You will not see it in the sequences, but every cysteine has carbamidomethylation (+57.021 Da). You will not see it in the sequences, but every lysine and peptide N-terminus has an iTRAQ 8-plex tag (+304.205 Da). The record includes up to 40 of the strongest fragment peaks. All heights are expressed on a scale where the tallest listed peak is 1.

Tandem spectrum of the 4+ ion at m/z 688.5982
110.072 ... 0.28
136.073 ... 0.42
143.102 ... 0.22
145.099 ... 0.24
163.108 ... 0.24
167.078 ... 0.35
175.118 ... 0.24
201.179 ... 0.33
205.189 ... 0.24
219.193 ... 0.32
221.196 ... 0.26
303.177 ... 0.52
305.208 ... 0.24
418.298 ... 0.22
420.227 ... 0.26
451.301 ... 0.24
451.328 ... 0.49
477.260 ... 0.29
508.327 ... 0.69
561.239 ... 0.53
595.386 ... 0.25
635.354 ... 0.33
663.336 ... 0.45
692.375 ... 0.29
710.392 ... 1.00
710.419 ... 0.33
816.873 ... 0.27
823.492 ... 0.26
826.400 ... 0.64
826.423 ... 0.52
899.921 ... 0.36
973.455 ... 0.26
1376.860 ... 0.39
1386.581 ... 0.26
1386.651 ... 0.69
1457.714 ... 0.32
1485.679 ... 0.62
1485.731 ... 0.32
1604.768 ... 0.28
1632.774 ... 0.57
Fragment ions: {"477.260": "b2+ +DG", "663.336": "b3+ +W", "826.400": "b4+ +Y", "1386.651": "b10+", "1485.731": "b11+ +V", "1632.774": "b12+ +F", "692.375": "y4-NH3+", "899.921": "b14-H2O++", "635.354": "a3+", "1457.714": "a11+", "1604.768": "a12+", "561.239": "int. PPGHGD", "110.072": "Imm-H", "136.073": "Imm-Y"}
Possible identities: {"DGWYPPGHGDVFPSLLNSGK": 0.90}
Modified residues: only the fixed ones
Calculated monoisotopic mass: 2750.4278 Da
Precursor error: -23.3 ppm
Cleavages seen: 6 of 19
Neutral mass: 2750.364 Da

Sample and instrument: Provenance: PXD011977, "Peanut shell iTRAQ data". The biological source of the sample is Arachis hypogaea. Sample conditions: run type: fraction series; material: shell; extract: high-pH reversed-phase peptide fraction; itraq channels: mixed treatment conditions. Protease used: trypsin. Which instrument? TripleTOF 5600.